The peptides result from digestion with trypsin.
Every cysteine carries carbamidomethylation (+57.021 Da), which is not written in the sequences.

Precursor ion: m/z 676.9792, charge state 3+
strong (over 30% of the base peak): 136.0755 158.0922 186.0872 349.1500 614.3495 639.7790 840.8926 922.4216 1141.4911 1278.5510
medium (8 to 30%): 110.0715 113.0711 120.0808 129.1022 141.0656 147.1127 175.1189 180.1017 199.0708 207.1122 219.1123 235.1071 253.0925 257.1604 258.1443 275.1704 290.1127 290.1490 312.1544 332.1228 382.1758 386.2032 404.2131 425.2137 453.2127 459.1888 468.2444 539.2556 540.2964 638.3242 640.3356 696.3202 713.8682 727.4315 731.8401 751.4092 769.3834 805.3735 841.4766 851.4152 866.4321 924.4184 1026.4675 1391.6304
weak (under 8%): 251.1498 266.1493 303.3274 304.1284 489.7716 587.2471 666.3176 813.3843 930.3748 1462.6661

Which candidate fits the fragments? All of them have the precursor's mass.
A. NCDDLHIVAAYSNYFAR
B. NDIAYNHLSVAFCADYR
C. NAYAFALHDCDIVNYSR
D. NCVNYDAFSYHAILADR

Answer: C (NAYAFALHDCDIVNYSR). How many b and y ions does each candidate match? 1 for A, 2 for B, 18 for C and 2 for D.

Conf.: firm, 99%
Ion assignments:
158.0922 → a2
136.0755 → imm Y
1141.4911 → y9
639.7790 → y10²⁺
1278.5510 → y10
186.0872 → b2
840.8926 → y14²⁺
349.1500 → b3
922.4216 → y15²⁺
805.3735 → y13²⁺
110.0715 → imm H
539.2556 → y4
1026.4675 → y8
638.3242 → y5
219.1123 → AF internal
731.8401 → y12²⁺
290.1490 → AFA internal
751.4092 → y6
120.0808 → imm F
207.1122 → AY-CO internal
696.3202 → y11²⁺
235.1071 → AY internal
175.1189 → y1
382.1758 → YAF internal
425.2137 → y3
253.0925 → HD internal
332.1228 → b3-NH3
453.2127 → AYAF internal
866.4321 → y7
1462.6661 → y12
251.1498 → LH internal